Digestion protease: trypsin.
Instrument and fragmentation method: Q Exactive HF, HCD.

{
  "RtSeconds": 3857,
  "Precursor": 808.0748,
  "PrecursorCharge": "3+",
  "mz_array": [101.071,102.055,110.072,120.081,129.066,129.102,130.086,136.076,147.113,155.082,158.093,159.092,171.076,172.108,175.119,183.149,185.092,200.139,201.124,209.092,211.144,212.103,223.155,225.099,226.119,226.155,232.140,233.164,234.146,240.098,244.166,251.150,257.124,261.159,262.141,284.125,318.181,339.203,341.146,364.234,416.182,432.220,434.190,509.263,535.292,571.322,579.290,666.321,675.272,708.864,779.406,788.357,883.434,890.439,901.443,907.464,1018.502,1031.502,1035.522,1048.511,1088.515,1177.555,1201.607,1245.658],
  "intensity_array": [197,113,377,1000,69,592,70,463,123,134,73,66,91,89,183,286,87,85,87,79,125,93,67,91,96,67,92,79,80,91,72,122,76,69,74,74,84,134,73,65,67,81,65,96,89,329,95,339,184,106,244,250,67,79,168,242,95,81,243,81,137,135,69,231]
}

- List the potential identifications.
  YSHSAEILFEPIQQLSFQER - 99%

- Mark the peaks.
  101.071 [Imm-Q], 102.055 [Imm-E], 110.072 [Imm-H], 120.081 [Imm-F], 136.076 [Imm-Y], 158.093 [y1-17], 175.119 [y1], 183.149 [internal-PI-28], 201.124 [internal-LS], 211.144 [internal-PI], 225.099 [internal-SH], 233.164 [internal-LF-28], 257.124 [internal-QQ], 261.159 [internal-LF], 339.203 [internal-PIQ], 432.220 [y3], 509.263 [y8-18(2+)], 579.290 [y4], 666.321 [y5], 675.272 [b6], 779.406 [y6], 788.357 [b7], 883.434 [b8-18], 890.439 [y7-17], 901.443 [b8], 907.464 [y7], 1018.502 [y8-17], 1035.522 [y8], 1048.511 [b9], 1177.555 [b10], 1245.658 [y10]

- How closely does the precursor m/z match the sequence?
  Theory gives m/z 808.0728; the error is then +2.5 ppm.